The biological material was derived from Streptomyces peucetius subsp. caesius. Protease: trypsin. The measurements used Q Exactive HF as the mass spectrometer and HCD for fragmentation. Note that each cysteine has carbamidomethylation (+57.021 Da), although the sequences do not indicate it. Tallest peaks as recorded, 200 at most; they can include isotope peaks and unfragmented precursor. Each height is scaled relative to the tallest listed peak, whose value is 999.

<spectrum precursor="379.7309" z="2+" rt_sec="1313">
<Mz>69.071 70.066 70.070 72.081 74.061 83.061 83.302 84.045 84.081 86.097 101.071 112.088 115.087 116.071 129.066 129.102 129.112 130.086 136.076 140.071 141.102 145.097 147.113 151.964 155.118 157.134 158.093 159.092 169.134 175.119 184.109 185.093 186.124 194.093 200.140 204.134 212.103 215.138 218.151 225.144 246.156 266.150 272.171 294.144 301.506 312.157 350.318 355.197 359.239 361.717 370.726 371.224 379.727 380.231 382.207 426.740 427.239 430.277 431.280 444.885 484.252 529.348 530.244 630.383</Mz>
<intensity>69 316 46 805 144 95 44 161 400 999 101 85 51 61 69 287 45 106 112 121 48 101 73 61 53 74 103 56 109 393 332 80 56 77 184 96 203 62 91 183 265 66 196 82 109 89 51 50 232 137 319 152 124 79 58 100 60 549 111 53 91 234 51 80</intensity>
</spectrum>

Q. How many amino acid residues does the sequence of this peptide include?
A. It has 7 residues.

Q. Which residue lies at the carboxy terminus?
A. Arginine, written R.

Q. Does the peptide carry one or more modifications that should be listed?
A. No, none to report.

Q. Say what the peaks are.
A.
ion	m/z
imm. L/I	86.10
imm. V	72.08
y4	430.28
y1	175.12
parent-H2O 2+	370.73
y2	246.16
y5	529.35
y3	359.24
b2-H2O	212.10
imm. Q-NH3	84.05
parent-H2O 2+ iso1	371.22
imm. T	74.06
parent 2+	379.73
y4 iso1	431.28
y1-NH3	158.09
a1	101.07
b3-NH3	312.16
imm. R-NH3	112.09
parent 2+ iso1	380.23
b4-H2O	382.21

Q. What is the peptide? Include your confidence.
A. QTVAIAR (99%)

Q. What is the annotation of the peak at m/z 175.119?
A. That's y1 at m/z 175.119, in other words the last residue (R), charge 1+.

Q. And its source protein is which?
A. ATP-binding cassette domain-containing protein (OGH68_29065, A0ABY6IG06), residues 153 to 159.

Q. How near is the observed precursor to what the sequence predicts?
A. We calculate m/z 379.7296, so the error is +3.4 ppm.

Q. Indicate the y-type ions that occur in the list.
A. y1, y2, y3, y4 and y5.